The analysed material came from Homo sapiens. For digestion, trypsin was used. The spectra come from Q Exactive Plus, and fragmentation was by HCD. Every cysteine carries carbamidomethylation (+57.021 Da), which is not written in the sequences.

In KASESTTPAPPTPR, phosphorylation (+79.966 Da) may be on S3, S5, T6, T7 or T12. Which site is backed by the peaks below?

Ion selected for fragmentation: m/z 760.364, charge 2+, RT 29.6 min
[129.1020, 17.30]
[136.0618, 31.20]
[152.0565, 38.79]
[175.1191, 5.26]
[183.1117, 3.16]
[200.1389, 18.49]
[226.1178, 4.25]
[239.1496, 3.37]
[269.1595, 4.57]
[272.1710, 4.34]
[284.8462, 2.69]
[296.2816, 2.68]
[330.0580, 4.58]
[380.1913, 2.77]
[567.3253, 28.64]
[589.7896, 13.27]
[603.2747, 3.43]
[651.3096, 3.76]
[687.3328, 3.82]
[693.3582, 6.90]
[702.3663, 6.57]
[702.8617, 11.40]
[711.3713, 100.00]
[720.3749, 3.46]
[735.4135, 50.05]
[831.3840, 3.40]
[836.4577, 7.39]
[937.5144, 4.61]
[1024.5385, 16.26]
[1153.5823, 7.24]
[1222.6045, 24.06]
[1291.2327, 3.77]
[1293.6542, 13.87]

The site that agrees with y10 at 1024.5385 and y11 at 1153.5823 is S3 and not S5. y9 at 937.5144, y10 at 1024.5385 and y11 at 1153.5823: consistent with S3, not with T6. The modification must be on S3, not on T7, to fit y8 at 836.4577, y10 at 1024.5385 and y11 at 1153.5823. S3 bears the modification, and the peptide is KAS[Phospho]ESTTPAPPTPR.

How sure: 0.99
Fragment matches: [(711.3713, "prec-H3PO4++"), (735.4135, "y7"), (567.3253, "y5"), (1222.6045, "y12-H3PO4"), (200.1389, "b2"), (1024.5385, "y10"), (836.4577, "y8"), (1153.5823, "y11"), (175.1191, "y1"), (937.5144, "y9"), (269.1595, "b3-H3PO4"), (272.1710, "y2"), (687.3328, "b7-H3PO4"), (183.1117, "b2-NH3")]